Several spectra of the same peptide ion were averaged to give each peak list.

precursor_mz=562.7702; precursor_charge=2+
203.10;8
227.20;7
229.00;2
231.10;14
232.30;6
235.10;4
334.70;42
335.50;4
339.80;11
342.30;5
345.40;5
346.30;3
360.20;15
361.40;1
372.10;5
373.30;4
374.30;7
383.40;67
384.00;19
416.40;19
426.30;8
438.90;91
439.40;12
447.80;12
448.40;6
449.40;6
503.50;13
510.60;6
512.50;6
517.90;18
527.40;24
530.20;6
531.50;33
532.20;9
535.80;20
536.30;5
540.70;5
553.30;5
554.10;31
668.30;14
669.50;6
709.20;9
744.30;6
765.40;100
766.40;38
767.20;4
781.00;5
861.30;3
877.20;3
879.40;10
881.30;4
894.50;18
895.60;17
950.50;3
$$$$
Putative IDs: {"TEEPHDAVAR": 0.99}
PTMs: none
Formula: C46H73N15O18
Calculated mass: 1123.5258 Da
Explained intensity: 67%
Organism: Escherichia coli
Fragment ions:
y7	765.40
y8-18^2	438.90
y7^2	383.40
y6^2	334.70
y7 13C	766.40
y5	531.50
prec-18^2	554.10
y4	416.40
y8	894.50
b3	360.20
b2	231.10
y6	668.30
y9-18^2	503.50
y8^2	447.80
b8	879.40
b6	709.20
a2	203.10
b8-18	861.30
b9	950.50
b3 13C	361.40

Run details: The sample material stems from Escherichia coli. Fragmentation by CID. MS2 resolution: low (0.5 m/z tolerance).